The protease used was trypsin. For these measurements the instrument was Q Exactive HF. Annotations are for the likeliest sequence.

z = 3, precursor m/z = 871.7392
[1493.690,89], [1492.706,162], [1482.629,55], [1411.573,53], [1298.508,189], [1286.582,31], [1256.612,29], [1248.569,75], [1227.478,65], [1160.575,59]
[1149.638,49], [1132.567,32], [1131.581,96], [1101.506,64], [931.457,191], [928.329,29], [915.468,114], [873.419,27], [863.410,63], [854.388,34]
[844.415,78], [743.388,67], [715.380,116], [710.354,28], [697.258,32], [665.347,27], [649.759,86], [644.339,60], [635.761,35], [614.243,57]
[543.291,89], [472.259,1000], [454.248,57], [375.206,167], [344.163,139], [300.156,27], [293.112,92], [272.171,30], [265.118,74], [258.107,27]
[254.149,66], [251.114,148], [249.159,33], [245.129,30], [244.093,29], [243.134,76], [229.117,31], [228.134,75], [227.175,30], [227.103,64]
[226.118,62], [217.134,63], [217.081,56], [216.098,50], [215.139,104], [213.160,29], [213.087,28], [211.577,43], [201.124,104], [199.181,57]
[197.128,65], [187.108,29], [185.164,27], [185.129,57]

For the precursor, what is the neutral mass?
The value is 2612.196 Da, the product of (m/z − 1.00728) and 3.

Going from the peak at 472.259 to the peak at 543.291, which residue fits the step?
Delta = 71.032; match: alanine (A) (residue mass 71.037).

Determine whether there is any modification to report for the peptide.
Yes, it carries carbamidomethylation on C4.

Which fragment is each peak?
  375.206 y3 +PMK
  472.259 y4 +P
  543.291 y5 +A
  644.339 y6 +T
  715.380 y7 +A
  844.415 y8 +E
  931.457 y9 +S
  1131.581 y11 +SL
  243.134 b2 +IE
  1227.478 b10
  614.243 b10^2
  1298.508 b11 +A
  649.759 b11^2
  1411.573 b12 +L
  1482.629 b13 +A
  454.248 y4-H2O
  215.139 a2
  185.129 internal AL
  201.124 internal SL
  217.081 internal SE
  258.107 internal EQ
  697.258 internal PHMSDE

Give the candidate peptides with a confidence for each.
IEQC(+57.02)PHMSDEALASLSEATAPPMK
How sure: 0.99
Other contenders: none

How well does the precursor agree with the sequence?
Compared with the calculated m/z (871.7380), the error amounts to +1.4 ppm.

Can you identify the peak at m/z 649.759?
The m/z 649.759 peak is b11^2, meaning the first 11 residues (IEQCPHMSDEA), charge 2+.

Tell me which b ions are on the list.
b2, b10, b11, b12 and b13.

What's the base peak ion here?
The signal at m/z 472.259 is annotated y4: the last 4 residues (PPMK), charge 1+.